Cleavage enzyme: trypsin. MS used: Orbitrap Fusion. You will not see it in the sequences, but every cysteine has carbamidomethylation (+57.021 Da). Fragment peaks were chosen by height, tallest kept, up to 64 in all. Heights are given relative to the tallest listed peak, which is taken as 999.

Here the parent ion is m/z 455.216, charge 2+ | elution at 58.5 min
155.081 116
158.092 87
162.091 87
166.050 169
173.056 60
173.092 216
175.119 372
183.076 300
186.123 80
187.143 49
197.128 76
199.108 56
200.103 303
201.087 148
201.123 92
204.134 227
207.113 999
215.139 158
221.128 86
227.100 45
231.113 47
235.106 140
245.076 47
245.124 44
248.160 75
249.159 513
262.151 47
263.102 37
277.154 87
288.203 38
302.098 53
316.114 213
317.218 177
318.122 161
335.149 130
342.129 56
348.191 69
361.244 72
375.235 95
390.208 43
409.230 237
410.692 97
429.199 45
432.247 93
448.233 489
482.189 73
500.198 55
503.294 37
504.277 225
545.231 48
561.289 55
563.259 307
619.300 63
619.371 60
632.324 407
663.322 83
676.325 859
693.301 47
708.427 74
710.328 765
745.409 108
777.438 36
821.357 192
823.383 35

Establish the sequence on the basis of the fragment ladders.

The precursor at m/z 455.216, charge 2+, has a neutral mass of 908.417 Da.

Reading from the C-terminal end, the y series starts at water plus a proton (19.018):
y1 175.119: +156.101 = R
y2 335.149: +160.030 = C(+57.02)
y3 448.233: +113.084 = L/I
y4 563.259: +115.026 = D
y5 710.328: +147.069 = F
Last y -> MH+ (whole peptide): 199.10 = maybe A + Q; order not shown

From these steps alone: <199.10>FDLCR. Mass does not tell L from I, so L stands for either.

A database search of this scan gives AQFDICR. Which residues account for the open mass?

Gap 199.10 -> AQ (199.096)
Peptide mass: 908.417 Da (calculated).

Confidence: very high
What each peak is:
- y1 +R, 175.119
- y2 +C, 335.149
- y3 +I, 448.233
- y4 +D, 563.259
- y5 +F, 710.328
- b2 +AQ, 200.103
- y1-NH3, 158.092
- y2-NH3, 318.122
- y5-NH3, 693.301
- y6-NH3, 821.357
- y6-H2O^2, 410.692
- b2-NH3, 183.076
Probable co-eluting peptide: YLAEDLGK, charge 2, m/z 454.74; its peaks: y2 204.134, b2 277.154, y3 317.218, b3 348.191, y4 432.247, y5 561.289, y6 632.324, y7 745.409